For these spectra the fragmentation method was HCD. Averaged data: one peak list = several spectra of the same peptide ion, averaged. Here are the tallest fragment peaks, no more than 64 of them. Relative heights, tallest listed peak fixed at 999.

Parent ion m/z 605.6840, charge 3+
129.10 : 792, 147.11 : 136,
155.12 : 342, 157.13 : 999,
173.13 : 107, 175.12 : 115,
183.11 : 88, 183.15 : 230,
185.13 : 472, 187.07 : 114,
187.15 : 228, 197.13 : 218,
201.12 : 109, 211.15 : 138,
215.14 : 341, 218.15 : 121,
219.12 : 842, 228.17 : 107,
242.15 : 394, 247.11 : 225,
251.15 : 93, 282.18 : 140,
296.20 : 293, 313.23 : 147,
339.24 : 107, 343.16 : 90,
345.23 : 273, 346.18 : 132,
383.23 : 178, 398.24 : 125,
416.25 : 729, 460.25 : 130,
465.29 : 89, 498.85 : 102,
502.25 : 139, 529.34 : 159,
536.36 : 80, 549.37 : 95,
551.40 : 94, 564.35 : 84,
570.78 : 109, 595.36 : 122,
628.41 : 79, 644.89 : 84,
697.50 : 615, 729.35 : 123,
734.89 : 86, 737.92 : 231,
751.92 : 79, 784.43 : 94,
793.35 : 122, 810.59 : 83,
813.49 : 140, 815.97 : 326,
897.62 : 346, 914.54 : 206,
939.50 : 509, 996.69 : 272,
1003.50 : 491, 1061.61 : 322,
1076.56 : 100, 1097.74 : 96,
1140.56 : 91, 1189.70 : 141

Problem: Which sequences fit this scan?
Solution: ALGVGEVKFTGQVLPTAK
Reliability: almost certain
Other contenders: nothing close

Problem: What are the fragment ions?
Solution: 147.11 [y1], 218.15 [y2], 416.25 [y4], 529.34 [y5], 628.41 [y6], 813.49 [y8], 914.54 [y9], 1061.61 [y10], 1189.70 [y11], 595.36 [y11++], 644.89 [y12++], 737.92 [y14++], 815.97 [y16++], 185.13 [b2], 242.15 [b3], 398.24 [b5], 129.10 [y1-H2O], 201.12 [y2-NH3], 157.13 [a2], 343.16 [int(GVGE)], 383.23 [int(LPTA)]

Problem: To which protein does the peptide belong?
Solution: 3-hydroxydecanoyl-[acyl-carrier-protein] dehydratase (fabA, P0A6Q3), residues 106 to 123.